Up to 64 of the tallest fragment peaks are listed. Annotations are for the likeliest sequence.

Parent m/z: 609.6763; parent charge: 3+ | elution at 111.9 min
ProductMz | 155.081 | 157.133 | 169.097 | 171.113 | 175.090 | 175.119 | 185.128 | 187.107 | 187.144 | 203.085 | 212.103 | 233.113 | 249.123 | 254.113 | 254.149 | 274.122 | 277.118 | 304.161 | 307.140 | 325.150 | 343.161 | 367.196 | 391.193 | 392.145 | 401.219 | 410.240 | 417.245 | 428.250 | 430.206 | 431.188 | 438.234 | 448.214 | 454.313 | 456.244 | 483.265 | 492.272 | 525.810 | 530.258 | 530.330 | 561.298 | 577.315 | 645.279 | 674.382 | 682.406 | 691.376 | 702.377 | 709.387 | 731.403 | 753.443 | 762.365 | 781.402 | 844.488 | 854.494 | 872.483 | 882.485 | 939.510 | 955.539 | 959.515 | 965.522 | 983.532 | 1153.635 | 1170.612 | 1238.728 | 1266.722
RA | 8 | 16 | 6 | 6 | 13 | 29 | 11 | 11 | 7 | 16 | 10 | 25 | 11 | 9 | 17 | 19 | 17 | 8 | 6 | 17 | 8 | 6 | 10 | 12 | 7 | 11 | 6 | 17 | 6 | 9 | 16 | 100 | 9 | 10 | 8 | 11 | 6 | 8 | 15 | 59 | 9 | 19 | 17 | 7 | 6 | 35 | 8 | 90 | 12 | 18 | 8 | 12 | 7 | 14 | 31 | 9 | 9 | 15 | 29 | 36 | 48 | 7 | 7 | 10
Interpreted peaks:
mz,ion
175.119,y1 +R
304.161,y2 +E
391.193,y3 +S
448.214,y4 +G
561.298,y5 +L
674.382,y6 +L
731.403,y7 +G
844.488,y8 +L
185.128,b2 +AL
454.313,b4 +IR
682.406,b6 +PM
753.443,b7 +A
882.485,b8 +E
983.532,b9 +T
492.272,b9 2+
1153.635,b11 +LG
1266.722,b12 +L
430.206,y4-H2O
431.188,y4-NH3
965.522,b9-H2O
483.265,b9-H2O 2+
157.133,a2
854.494,a8
955.539,a9
1238.728,a12
171.113,LG internal
Top hit: ALIRPMAETLGLLGSER
Match probability: 99%
Not ruled out: nothing close
Modifications: none | Calculated monoisotopic mass: 1826.0084 Da | Explained intensity: 56% | Species: Ruegeria pomeroyi | Observed mass: 1826.007 Da
Probable co-eluting peptide: MAALGVNPNSGLGDLLER, 3+, precursor 609.65. Ions: b2 203.085, b3 274.122, y3 417.245, y4 530.330, y6 702.377, y8 872.483, y9 959.515, y11 1170.612

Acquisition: Organisms in this study: Alteromonas macleodii and Ruegeria pomeroyi DSS-3. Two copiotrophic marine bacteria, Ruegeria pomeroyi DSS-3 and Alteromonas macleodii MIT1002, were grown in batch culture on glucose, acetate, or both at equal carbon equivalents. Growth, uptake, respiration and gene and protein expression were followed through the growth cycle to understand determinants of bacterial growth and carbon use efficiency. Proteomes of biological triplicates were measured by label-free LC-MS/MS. The sample: strain: DSS-3; material: cells; medium: acetate. Protease used: trypsin. Instrument of acquisition: Orbitrap Fusion.